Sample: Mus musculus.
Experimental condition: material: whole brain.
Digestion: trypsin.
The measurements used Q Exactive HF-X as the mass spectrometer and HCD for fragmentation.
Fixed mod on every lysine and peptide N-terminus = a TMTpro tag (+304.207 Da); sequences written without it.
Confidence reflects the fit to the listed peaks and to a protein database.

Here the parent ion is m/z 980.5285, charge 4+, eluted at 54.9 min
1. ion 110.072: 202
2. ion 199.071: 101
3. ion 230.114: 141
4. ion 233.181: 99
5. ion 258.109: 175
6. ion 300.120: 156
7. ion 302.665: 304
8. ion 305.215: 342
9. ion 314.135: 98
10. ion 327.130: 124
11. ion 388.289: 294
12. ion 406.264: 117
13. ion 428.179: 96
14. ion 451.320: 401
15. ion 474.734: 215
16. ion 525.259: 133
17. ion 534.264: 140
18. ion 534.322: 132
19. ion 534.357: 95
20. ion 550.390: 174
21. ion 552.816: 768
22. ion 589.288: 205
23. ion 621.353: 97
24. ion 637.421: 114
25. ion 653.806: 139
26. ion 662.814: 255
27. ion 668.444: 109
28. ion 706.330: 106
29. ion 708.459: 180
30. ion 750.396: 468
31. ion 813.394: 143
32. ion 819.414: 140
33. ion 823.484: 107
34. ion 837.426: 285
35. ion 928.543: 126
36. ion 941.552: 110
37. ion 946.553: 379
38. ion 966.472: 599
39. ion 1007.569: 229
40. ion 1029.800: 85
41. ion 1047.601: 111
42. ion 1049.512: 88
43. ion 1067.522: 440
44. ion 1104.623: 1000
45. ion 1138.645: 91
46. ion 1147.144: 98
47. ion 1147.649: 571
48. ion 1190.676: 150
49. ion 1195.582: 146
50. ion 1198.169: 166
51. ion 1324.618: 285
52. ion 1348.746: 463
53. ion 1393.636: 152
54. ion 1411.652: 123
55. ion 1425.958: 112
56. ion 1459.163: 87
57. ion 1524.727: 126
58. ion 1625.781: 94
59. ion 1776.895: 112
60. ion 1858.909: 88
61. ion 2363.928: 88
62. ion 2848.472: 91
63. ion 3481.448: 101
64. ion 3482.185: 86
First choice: TQSESETQESLTPSEVTKPFPPSDASVK (confidence 99%)
Modifications: only the fixed ones
Formula: C152[13C]21H279N35[15N]6O60
Calculated mass: 3918.0568 Da
Intensity explained: 69%
Bonds covered: 21 of 27
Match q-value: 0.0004
Source protein: Ankyrin-2 (Ank2, Q8C8R3)
Residues: 2322-2349
Neutral mass: 3918.085 Da
Order not fixed by the main ion series: P13-V16, T17-K18, P19-F20, P22-S23
Assignments: 451.320 y1, 550.390 y2, 637.421 y3, 708.459 y4, 823.484 y5, 1007.569 y7, 1104.623 y8, 552.816 y8 2+, 1348.746 y10, 941.552 y12 2+, 1147.649 y16 2+, 1198.169 y17 2+, 406.264 b1, 534.322 b2, 621.353 b3, 750.396 b4, 837.426 b5, 966.472 b6, 1067.522 b7, 1195.582 b8, 1324.618 b9, 1411.652 b10, 1524.727 b11, 1625.781 b12, 1138.645 y16-H2O 2+, 819.414 b5-H2O, 1049.512 b7-H2O, 1393.636 b10-H2O, 230.114 int(TQ), 258.109 int(QE), 300.120 int(PSD), 314.135 int(PSE), 534.357 int(TK), 946.553 int(PSEVTK), 305.215 tag ion